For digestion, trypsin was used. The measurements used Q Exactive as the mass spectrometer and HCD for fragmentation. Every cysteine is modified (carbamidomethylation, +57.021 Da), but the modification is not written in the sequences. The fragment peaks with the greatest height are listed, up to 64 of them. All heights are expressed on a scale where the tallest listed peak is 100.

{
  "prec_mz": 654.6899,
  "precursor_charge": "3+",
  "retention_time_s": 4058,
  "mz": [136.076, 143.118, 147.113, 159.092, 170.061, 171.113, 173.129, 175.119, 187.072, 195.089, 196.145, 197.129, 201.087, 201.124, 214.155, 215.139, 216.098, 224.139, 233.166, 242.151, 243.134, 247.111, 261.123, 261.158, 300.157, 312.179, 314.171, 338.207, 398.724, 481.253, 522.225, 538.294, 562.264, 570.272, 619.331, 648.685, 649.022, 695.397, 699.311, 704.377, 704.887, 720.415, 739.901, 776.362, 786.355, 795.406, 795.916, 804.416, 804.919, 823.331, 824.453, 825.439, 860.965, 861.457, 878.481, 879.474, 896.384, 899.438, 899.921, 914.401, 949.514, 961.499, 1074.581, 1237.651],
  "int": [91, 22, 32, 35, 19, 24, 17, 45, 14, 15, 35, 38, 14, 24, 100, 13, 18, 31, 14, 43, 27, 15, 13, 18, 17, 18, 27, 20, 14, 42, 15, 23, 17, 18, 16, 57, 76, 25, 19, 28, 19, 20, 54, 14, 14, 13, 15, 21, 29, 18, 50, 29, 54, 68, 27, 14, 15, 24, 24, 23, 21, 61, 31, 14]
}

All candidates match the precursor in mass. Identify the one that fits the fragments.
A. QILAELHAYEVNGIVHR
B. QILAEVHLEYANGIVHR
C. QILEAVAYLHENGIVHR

C - QILEAVAYLHENGIVHR.

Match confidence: 0.99
Fragment annotation: 214.155: a2, 136.076: immonium Y, 649.022: prec-17^3, 961.499: y8, 648.685: prec-18^3, 860.965: y15^2, 739.901: y13^2, 824.453: y7, 175.119: y1, 242.151: b2, 481.253: y8^2, 1074.581: y9, 224.139: b2-18, 804.919: y14^2 iso1, 704.377: y12^2, 243.134: int. LE, 314.171: int. LEA, 695.397: y6, 171.113: int. AV, 538.294: b5-17, 143.118: int. AV-28, 804.416: y14^2, 338.207: b3-17, 312.179: y2, 300.157: int. EAV, 619.331: y10^2, 795.916: y14-17^2, 1237.651: y10, 201.087: int. EA, 795.406: y14-18^2, 215.139: int. LE-28
Probable second peptide in the scan: GHVFEESQVAGTPMFVVK [z=3] - 147.113: y1, 195.089: b2, 570.272: b5, 699.311: b6, 720.415: y6, 878.481: y8, 914.401: b8